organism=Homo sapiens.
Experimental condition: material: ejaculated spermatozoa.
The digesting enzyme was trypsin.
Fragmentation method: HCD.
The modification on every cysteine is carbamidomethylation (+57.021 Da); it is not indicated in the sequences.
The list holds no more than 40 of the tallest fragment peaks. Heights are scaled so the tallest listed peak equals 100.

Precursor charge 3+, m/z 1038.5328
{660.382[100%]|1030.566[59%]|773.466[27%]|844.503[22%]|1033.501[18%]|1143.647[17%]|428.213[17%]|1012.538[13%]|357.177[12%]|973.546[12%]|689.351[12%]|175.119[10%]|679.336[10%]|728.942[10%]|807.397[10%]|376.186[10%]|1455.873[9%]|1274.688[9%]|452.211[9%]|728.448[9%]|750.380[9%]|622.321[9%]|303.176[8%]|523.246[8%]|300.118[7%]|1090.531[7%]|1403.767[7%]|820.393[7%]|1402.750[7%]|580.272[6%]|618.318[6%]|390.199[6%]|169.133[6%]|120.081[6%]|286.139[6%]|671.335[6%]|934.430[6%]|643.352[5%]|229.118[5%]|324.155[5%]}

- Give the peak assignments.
  175.119 y1 +R; 303.176 y2 +Q; 660.382 y5 +PFI; 773.466 y6 +L; 844.503 y7 +A; 973.546 y8 +E; 1030.566 y9 +G; 1143.647 y10 +L; 1274.688 y11 +M; 1402.750 y12 +Q; 1012.538 y18²⁺; 229.118 b2 +EV; 376.186 b3 +F; 618.318 b5 +LE; 689.351 b6 +A; 820.393 b7 +M; 934.430 b8 +N; 1033.501 b9 +V; 1090.531 b10 +G; 643.352 y5-NH3; 671.335 b6-H2O; 324.155 internal PPE; 390.199 internal FLE; 428.213 internal EQAV; 452.211 internal PPEQ; 622.321 internal PPEQAV; 120.081 F immonium

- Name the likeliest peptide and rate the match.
  EVFLEAMNVGPPEQAVQMLGEALPFIQR
Assignment confidence: 0.99

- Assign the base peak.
  Ion: y5. m/z: 660.382. Corresponds to the last 5 residues (PFIQR), charge 1+.